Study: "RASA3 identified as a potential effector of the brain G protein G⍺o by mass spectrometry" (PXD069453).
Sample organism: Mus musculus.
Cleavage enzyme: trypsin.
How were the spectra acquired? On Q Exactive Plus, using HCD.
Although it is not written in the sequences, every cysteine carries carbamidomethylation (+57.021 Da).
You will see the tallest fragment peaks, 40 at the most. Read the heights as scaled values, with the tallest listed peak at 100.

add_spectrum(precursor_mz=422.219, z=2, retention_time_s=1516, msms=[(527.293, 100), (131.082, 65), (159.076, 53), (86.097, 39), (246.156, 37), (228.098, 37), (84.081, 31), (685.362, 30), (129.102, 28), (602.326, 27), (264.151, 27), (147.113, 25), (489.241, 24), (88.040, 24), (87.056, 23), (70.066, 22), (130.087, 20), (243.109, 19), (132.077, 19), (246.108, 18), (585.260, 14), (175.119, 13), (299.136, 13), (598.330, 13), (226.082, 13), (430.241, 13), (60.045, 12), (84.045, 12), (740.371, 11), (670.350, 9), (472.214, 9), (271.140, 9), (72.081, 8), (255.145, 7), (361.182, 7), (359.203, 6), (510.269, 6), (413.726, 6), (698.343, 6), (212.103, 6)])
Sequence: SASAPASPR
Probability: 99%
Next best: none
Theoretical neutral mass: 842.4246 Da
Explained intensity: 50%
Bond coverage: 6 of 8
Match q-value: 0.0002
Residues whose order the peaks leave open: S1-A2, S7-P8
Assignments:
- a1, 60.045
- imm. P, 70.066
- a2, 131.082
- b2, 159.076
- y1, 175.119
- b3-H2O, 228.098
- b3, 246.108
- y2-NH3, 255.145
- y5++, 264.151
- b4-H2O, 299.136
- y3, 359.203
- y4, 430.241
- y5-NH3, 510.269
- y5, 527.293
- y6, 598.330
- y7, 685.362